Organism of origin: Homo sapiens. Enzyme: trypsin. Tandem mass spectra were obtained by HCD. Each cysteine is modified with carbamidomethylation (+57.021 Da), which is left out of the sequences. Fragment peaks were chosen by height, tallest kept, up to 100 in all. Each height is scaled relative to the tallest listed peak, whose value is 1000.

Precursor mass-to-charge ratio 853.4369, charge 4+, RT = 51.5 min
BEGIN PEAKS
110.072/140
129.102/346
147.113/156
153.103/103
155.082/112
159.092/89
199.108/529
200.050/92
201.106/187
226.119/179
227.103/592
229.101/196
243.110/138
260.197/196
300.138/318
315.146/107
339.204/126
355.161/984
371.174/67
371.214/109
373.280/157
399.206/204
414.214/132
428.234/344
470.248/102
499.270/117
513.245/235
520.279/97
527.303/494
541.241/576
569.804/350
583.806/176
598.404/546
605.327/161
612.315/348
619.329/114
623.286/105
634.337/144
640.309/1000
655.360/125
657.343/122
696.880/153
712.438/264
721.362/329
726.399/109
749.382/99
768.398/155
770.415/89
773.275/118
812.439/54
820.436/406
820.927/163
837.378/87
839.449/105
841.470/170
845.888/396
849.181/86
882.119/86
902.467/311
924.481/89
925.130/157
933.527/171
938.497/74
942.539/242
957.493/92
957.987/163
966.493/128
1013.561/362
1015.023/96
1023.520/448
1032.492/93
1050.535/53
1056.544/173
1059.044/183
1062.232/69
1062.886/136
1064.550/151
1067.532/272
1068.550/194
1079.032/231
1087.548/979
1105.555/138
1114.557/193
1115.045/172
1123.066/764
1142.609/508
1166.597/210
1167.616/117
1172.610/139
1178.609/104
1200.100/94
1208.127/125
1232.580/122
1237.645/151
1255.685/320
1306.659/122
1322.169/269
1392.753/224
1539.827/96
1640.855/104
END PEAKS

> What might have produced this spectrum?
- PEQWVKPMAVAGANQYTFHLEATENPGALIK	0.99

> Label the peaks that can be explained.
147.11: y1, 260.20: y2, 373.28: y3, 598.40: y6, 712.44: y7, 841.47: y8, 942.54: y9, 1013.56: y10, 1142.61: y11, 1255.69: y12, 1392.75: y13, 696.88: y13++, 1539.83: y14, 770.42: y14++, 1640.86: y15, 820.93: y15++, 902.47: y16++, 966.49: y17++, 1023.52: y18++, 1059.04: y19++, 1087.55: y20++, 1123.07: y21++, 1172.61: y22++, 1208.13: y23++, 1322.17: y25++, 924.48: y26+++, 957.49: y27+++, 1062.23: y29+++, 227.10: b2, 355.16: b3, 541.24: b4, 640.31: b5, 768.40: b6, 1067.53: b9, 1166.60: b10, 583.81: b10++, 1237.65: b11, 619.33: b11++, 129.10: y1-H2O, 957.99: y17-NH3++, 1015.02: y18-NH3++, 1050.54: y19-NH3++, 1079.03: y20-NH3++, 1114.56: y21-NH3++, 623.29: b5-NH3, 199.11: a2, 513.25: a4, 612.32: a5, 849.18: precursor-NH3++++, 155.08: internal PG, 201.11: internal PM-CO, 226.12: internal PGA, 229.10: internal PM, 243.11: internal NQ, 300.14: internal PMA, 315.15: internal QW, 339.20: internal PGAL, 399.21: internal PMAV, 414.21: internal QWV, 428.23: internal KPMA, 499.27: internal TFHL, 110.07: immonium H, 159.09: immonium W

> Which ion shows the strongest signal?
The peak at m/z 640.309 is the ion b5, which here means the first 5 residues (PEQWV), charge 1+.

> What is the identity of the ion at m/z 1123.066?
That's y21++ at m/z 1123.066, in other words the last 21 residues (AGANQYTFHLEATENPGALIK), charge 2+.

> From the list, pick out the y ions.
y1, y2, y3, y6, y7, y8, y9, y10, y11, y12, y13, y14, y15, y16, y17, y18, y19, y20, y21, y22, y23, y25, y26, y27 and y29.

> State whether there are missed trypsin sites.
Zero.